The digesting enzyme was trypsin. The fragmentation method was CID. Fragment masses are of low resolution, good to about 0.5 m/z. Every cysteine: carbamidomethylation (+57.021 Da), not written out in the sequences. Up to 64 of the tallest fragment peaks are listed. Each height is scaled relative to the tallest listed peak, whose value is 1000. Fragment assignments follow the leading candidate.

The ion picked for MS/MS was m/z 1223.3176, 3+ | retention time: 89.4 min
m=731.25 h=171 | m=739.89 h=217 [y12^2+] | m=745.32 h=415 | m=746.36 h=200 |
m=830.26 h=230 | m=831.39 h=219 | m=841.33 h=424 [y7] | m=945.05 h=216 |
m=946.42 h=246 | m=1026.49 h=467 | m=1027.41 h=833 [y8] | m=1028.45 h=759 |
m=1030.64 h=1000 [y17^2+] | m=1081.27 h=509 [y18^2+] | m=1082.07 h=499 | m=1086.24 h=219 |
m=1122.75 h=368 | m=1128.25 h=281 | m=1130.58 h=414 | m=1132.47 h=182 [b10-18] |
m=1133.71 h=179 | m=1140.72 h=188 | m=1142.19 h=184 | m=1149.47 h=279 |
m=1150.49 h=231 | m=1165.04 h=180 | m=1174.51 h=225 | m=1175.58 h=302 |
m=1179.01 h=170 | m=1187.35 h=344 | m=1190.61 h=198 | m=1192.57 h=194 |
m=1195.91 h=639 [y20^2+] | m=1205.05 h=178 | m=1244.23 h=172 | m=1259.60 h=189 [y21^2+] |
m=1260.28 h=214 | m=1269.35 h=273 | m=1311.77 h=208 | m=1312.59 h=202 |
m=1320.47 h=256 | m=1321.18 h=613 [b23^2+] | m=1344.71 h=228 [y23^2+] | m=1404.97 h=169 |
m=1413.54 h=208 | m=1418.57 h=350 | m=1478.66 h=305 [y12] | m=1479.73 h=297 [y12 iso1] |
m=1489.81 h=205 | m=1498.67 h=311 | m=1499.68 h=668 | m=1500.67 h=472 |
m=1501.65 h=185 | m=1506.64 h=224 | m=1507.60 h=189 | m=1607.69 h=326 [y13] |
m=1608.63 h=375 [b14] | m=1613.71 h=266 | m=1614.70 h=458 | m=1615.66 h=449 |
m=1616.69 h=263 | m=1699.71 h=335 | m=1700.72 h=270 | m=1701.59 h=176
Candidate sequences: {"LQVFLN[Deamidated]TYGIQTQTPQQVEPIQIWPQQELVK": "40%", "LQ[Deamidated]VFLNTYGIQTQTPQQVEPIQIWPQQELVK": "30%", "LQVFLNTYGIQTQ[Deamidated]TPQQVEPIQIWPQQELVK": "5%"}
Too few site-determining ions to place the modification firmly.